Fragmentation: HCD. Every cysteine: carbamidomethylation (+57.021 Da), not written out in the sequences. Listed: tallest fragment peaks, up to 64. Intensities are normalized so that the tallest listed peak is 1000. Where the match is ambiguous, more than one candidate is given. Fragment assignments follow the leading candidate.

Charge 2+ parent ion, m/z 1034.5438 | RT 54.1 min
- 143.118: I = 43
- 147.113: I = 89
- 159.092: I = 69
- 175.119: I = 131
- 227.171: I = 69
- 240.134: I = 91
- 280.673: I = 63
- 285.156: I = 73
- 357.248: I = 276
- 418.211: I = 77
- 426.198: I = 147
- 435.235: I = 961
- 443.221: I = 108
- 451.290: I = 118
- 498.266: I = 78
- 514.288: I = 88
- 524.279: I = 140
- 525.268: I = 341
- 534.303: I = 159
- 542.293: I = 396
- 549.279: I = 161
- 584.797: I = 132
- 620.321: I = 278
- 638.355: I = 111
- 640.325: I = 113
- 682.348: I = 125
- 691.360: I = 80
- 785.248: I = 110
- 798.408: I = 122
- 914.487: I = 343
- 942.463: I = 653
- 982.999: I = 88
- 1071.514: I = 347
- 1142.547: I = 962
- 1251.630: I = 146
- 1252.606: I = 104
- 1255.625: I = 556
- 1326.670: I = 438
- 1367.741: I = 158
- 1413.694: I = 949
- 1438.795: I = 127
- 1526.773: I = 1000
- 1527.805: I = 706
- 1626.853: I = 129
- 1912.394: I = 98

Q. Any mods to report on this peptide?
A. No modifications to list.

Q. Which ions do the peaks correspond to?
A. 175.119 -> y1 +R, 435.235 -> y3 +PY, 534.303 -> y4 +V, 798.408 -> y6 +TY, 942.463 -> y8 +GS, 1071.514 -> y9 +E, 1142.547 -> y10 +A, 1255.625 -> y11 +L, 1326.670 -> y12 +A, 1413.694 -> y13 +S, 1526.773 -> y14 +I, 443.221 -> b5, 542.293 -> b6 +V, 418.211 -> y3-NH3, 426.198 -> b5-NH3, 524.279 -> b6-H2O, 525.268 -> b6-NH3, 638.355 -> b7-NH3, 285.156 -> int(LGN)

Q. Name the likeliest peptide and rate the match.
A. SALGNVISALAEGSTYVPYR
Probability correct: 0.99

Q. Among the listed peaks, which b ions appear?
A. b5 and b6.